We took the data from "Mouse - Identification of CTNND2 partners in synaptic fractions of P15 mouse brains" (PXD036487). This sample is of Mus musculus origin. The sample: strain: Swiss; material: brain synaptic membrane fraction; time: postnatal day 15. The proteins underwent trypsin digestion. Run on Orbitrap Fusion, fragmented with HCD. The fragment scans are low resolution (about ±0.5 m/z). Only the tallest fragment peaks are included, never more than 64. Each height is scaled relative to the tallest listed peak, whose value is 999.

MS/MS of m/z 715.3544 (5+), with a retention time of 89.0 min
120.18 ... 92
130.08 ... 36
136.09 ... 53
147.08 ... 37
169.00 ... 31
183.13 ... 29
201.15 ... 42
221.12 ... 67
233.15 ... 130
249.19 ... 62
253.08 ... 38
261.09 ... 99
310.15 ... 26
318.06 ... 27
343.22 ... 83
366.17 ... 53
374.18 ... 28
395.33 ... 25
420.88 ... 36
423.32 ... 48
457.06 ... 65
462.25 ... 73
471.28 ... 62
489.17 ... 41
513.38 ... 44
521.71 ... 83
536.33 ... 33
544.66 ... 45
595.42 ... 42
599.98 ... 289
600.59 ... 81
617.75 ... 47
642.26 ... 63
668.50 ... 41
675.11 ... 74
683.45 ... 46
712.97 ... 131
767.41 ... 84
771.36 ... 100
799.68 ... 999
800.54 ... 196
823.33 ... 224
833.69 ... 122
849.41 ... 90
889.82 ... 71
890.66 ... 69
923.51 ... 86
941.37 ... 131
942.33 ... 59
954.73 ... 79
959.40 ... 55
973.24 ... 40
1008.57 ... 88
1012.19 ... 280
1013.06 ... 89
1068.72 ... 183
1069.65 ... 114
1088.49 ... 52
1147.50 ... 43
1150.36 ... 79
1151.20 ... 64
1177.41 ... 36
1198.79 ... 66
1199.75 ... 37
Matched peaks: 120.18 = imm(F); 130.08 = y1-NH3+; 136.09 = imm(Y); 147.08 = y1+; 253.08 = b2+; 343.22 = y3+; 366.17 = b3+; 513.38 = b4+; 642.26 = b5+; 712.97 = y19+++; 767.41 = y20+++; 771.36 = b6+; 799.68 = y21+++; 823.33 = y22+++; 833.69 = y15++ or b14++; 941.37 = b8-H2O+; 942.33 = b8-H2O+ iso1; 959.40 = b8+; 1012.19 = y18++; 1068.72 = y19++; 1088.49 = b9-H2O+; 1150.36 = y20++; 1177.41 = b10+; 1198.79 = y21++
Best candidate: DHLFEESTFAPYIDELSDEQHRVSLVTAPVK (0.99)
Precursor mass error: -3.2 ppm | Matched intensity: 53% | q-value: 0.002 | Organism: Mus musculus | Residues whose order the peaks leave open: D1-H2, S7-T8, D14-A28, P29-V30